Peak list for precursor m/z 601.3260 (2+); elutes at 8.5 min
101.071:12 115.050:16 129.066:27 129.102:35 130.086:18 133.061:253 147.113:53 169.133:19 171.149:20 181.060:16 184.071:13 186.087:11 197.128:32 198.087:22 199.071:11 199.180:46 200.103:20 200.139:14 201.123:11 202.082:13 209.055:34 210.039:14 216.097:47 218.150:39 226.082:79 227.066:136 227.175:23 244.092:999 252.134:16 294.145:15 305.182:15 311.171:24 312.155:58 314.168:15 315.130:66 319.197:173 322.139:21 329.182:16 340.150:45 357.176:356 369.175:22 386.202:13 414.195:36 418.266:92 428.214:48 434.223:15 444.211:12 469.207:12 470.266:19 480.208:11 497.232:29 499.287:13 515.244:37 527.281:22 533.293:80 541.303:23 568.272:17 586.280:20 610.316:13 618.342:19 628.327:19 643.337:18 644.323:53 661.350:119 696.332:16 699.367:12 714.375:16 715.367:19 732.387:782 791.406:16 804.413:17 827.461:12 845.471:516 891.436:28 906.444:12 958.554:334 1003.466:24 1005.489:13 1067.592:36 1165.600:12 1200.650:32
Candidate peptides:
1) DQLIAQDVTAK, almost certain
Formula: C51H88N14O19
Explained intensity: 79%
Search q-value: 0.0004
Observed mass: 1200.637 Da
Order taken from the database: D1-Q2
Fragment ions:
ion	m/z
imm(Q)	101.071
y1-H2O	129.102
y1-NH3	130.086
y1	147.113
int. LI-CO	199.180
int. AQ	200.103
y2-H2O	200.139
y2-NH3	201.123
a2	216.097
y2	218.150
b2-H2O	226.082
b2-NH3	227.066
int. LI	227.175
b2	244.092
int. AQD	315.130
y3	319.197
a3	329.182
b3-NH3	340.150
b3	357.176
int. AQDV	414.195
y4	418.266
int. IAQD	428.214
int. QDVT	444.211
y5	533.293
b5	541.303
y6-H2O	643.337
y6-NH3	644.323
y6	661.350
y7-H2O	714.375
y7-NH3	715.367
y7	732.387
y8-H2O	827.461
y8	845.471
y9	958.554

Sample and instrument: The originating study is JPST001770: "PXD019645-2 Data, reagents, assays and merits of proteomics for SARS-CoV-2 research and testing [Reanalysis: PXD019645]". Proteolytic enzyme: trypsin. The mass spectrometer used for acquisition was Orbitrap Fusion Lumos.